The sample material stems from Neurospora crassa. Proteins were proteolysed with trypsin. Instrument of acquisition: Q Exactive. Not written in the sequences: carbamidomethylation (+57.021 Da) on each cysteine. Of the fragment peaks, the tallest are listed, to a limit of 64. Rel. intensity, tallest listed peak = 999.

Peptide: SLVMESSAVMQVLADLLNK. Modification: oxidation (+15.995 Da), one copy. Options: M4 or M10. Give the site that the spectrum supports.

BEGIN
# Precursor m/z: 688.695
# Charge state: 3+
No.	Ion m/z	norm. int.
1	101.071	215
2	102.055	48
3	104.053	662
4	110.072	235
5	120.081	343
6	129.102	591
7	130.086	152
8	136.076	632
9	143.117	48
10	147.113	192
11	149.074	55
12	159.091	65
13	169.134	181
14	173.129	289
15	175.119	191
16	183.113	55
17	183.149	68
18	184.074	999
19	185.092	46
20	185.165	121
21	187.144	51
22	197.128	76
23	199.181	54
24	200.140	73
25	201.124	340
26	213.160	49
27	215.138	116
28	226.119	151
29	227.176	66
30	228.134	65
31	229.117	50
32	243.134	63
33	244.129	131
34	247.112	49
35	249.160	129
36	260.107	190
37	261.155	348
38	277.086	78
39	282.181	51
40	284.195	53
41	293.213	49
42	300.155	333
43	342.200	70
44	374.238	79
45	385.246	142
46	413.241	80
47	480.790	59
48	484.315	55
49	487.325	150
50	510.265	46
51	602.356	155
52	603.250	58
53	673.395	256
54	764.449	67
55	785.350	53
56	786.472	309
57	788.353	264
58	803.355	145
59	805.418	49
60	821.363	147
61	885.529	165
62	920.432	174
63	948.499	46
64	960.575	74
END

Localized to M4: SLVM(ox)ESSAVMQVLADLLNK. It is M4, and not M10, that fits b8 at 821.363 and b9 at 920.432.

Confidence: 98%
Ions assigned: immonium M at 104.053, y1-H2O at 129.102, y2 at 261.155, b2 at 201.124, LAD internal at 300.155, y7 at 786.472, a2 at 173.129, y6 at 673.395, immonium Q at 101.071, y1 at 147.113, b9 at 920.432, y8 at 885.529, y5 at 602.356, y1-NH3 at 130.086, y4 at 487.325, b8 at 821.363, b8-H2O at 803.355, y2-NH3 at 244.129, LADL internal at 413.241, y3 at 374.238, DLL internal at 342.200, b2-H2O at 183.113, VLA internal at 284.195, b3-H2O at 282.181, immonium E at 102.055